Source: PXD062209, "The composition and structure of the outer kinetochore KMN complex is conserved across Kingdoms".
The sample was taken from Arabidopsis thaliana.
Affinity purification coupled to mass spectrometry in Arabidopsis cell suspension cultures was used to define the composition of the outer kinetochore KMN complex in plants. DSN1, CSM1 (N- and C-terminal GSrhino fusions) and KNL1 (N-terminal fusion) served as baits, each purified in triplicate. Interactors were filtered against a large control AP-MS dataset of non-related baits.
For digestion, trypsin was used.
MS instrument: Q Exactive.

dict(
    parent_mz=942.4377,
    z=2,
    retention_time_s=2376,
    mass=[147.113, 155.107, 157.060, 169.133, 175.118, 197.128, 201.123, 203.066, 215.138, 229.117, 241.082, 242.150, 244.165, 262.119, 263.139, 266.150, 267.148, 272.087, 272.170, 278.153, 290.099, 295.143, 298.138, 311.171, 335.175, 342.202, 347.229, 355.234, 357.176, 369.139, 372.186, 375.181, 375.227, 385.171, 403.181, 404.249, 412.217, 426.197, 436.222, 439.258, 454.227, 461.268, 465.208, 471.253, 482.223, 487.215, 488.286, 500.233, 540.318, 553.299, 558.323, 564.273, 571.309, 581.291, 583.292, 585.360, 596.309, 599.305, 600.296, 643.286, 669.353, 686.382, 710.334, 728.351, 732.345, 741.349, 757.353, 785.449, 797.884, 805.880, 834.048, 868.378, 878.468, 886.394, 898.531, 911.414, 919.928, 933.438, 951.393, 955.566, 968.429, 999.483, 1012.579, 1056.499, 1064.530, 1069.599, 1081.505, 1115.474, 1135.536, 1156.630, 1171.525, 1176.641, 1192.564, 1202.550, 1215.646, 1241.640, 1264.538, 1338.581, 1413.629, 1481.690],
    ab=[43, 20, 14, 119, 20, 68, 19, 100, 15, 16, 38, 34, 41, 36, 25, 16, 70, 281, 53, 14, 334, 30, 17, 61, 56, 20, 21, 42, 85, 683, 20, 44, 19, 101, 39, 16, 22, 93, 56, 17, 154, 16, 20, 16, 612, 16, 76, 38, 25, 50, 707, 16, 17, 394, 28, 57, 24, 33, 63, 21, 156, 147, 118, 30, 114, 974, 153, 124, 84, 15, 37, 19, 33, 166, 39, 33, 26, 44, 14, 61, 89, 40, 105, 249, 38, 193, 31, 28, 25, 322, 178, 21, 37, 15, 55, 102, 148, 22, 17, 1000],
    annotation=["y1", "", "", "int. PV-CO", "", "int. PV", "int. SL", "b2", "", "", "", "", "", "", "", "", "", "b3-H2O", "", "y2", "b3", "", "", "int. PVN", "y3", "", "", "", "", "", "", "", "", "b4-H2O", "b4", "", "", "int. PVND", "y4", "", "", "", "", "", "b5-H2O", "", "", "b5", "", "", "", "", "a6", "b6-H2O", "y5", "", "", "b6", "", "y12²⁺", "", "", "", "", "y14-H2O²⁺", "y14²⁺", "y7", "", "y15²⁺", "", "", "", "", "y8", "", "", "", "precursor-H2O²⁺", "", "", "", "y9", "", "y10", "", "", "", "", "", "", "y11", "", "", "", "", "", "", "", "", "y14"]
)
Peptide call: SDSLPVNDGLESSFTGMK [99%]
PTMs: none
Elemental formula: C79H126N20O31S
Mass error: -0.5 ppm
Explained intensity: 54%
Cleavages seen: 15 of 17
Measured neutral mass: 1882.861 Da
Stretches of unproven order: S1-D2